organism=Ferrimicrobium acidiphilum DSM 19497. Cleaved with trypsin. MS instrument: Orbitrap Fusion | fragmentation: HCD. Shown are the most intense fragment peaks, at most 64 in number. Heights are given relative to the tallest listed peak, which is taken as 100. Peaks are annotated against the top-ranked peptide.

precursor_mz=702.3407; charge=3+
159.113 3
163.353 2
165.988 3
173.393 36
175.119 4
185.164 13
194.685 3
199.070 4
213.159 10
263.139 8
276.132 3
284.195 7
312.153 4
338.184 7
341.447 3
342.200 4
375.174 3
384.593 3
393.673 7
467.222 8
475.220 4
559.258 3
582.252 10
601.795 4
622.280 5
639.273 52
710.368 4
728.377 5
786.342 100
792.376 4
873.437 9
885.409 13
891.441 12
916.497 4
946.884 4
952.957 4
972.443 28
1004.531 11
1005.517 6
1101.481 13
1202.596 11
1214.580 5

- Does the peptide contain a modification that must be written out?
  No modification to report.

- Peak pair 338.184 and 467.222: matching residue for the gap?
  Subtraction gives 129.038, which matches the residue mass of glutamate (E) (129.043).

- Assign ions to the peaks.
  786.342: y6, 639.273: y5, 972.443: y8, 185.164: a2, 1101.481: y9, 885.409: y7, 891.441: b8, 1004.531: b9, 1202.596: b11-H2O, 213.159: b2, 582.252: y4, 873.437: b8-H2O, 467.222: y3, 393.673: y6++, 338.184: y2, 284.195: b3, 728.377: b7, 1214.580: y10, 175.119: y1, 710.368: b7-H2O

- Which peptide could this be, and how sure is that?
  VIAVEESYLESVFGDEYR - high

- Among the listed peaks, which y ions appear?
  y1, y2, y3, y4, y5, y6, y7, y8, y9 and y10.

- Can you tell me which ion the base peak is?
  The ion observed at m/z 786.342 is y6. It represents the last 6 residues (FGDEYR), charge 1+.

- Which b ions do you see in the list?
  b2, b3, b7, b8 and b9.

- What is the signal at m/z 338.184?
  The m/z 338.184 peak is y2, meaning the last 2 residues (YR), charge 1+.